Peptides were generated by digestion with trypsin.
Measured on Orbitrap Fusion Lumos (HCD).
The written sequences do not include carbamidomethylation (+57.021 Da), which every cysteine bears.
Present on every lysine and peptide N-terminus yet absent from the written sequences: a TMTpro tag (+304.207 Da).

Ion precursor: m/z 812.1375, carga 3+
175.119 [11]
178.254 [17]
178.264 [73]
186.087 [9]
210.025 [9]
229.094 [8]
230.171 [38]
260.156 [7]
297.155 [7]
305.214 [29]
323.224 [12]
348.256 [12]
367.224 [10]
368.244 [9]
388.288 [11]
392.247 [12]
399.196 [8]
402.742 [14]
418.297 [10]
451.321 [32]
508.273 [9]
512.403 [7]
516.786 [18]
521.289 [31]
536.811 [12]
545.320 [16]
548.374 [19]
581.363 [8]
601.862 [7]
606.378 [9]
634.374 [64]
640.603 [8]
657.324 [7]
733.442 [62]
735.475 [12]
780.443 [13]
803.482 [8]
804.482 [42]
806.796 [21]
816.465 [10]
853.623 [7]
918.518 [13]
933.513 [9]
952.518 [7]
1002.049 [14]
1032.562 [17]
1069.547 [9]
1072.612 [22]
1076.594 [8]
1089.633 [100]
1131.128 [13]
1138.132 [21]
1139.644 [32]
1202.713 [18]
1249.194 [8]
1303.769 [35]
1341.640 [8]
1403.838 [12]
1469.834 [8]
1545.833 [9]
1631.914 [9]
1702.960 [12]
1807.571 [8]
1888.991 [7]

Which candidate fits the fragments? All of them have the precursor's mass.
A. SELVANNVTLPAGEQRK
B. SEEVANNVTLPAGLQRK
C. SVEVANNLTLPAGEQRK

The answer is A.

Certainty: 0.99
Assignments:
ion	m/z
y7	1089.633
b3	634.374
b4	733.442
b5	804.482
y9	1303.769
y1	451.321
b2	521.289
tag ion	305.214
y7-NH3	1072.612
y8	1202.713
b7	1032.562
y7 2+	545.320
b6	918.518
y7-NH3 2+	536.811
y3	735.475
b1	392.247
int AN	186.087
a3	606.378
y3 2+	368.244
int VANN	399.196
int NN	229.094
y8 2+	601.862